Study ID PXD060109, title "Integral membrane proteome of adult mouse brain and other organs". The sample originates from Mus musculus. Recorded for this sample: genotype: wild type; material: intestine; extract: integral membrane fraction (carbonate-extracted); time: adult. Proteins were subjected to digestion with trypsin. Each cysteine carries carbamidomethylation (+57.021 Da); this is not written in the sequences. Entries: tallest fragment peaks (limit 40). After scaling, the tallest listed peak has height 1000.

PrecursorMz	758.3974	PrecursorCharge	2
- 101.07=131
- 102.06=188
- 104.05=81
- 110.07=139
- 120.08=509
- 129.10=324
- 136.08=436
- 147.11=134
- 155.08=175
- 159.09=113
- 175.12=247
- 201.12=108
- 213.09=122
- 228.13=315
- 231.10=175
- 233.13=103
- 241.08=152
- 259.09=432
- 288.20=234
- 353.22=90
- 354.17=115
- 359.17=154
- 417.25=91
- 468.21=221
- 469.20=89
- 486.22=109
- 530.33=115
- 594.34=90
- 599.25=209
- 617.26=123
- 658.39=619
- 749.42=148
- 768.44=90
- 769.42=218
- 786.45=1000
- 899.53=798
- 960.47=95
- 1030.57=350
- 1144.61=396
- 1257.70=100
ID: EELNMIQGALELR (very strong, 99%)
Mass error: +2.6 ppm; Source protein: Metal transporter CNNM4 (Cnnm4, Q69ZF7); Protein positions: 354-366
Labelled peaks:
175.12  y1
288.20  y2
417.25  y3
530.33  y4
658.39  y6
786.45  y7
899.53  y8
1030.57  y9
1144.61  y10
1257.70  y11
259.09  b2
486.22  b4
617.26  b5
768.44  y7-18
769.42  y7-17
241.08  b2-18
354.17  b3-18
468.21  b4-18
469.20  b4-17
599.25  b5-18
102.06  a1
231.10  a2
228.13  internal LN
359.17  internal LNM
101.07  Q immonium
104.05  M immonium